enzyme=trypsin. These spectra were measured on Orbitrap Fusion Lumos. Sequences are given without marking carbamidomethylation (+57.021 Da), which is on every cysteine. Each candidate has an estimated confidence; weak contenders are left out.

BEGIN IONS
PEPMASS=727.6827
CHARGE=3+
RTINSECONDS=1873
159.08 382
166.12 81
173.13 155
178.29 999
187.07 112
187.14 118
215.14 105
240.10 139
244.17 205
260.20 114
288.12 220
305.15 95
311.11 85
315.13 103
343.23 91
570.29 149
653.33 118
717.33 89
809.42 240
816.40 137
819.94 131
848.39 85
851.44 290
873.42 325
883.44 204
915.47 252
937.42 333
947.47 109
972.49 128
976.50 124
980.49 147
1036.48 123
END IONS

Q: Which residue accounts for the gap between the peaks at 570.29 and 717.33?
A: The gap amounts to 147.04; the matching residue is methionine (M) with oxidation at residue mass 147.04.

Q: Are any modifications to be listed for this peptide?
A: Modified: yes (oxidation on M14 and oxidation on M16).

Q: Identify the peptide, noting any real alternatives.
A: TGEQFERPVTVGYM[+15.9949]YM[+15.9949]LK
Certainty: 99%

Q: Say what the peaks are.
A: {"b2": 159.08, "y2": 260.20, "b3": 288.12, "GEQ internal": 315.13, "y3-CH4SO": 343.23, "y4": 570.29, "y5-CH4SO": 653.33, "y5": 717.33, "y6-CH4SO": 816.40, "b7": 848.39, "y14-CH4SO²⁺": 851.44, "y7-CH4SO": 873.42, "y14²⁺": 883.44, "y15-CH4SO²⁺": 915.47, "y7": 937.42, "y15²⁺": 947.47, "y8-CH4SO": 972.49, "y8": 1036.48}

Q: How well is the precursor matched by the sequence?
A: The calculated m/z equals 727.6833; accordingly, the error equals -0.9 ppm.

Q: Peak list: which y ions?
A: y2, y4, y5, y7, y8, y14 and y15.

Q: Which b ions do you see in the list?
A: b2, b3 and b7.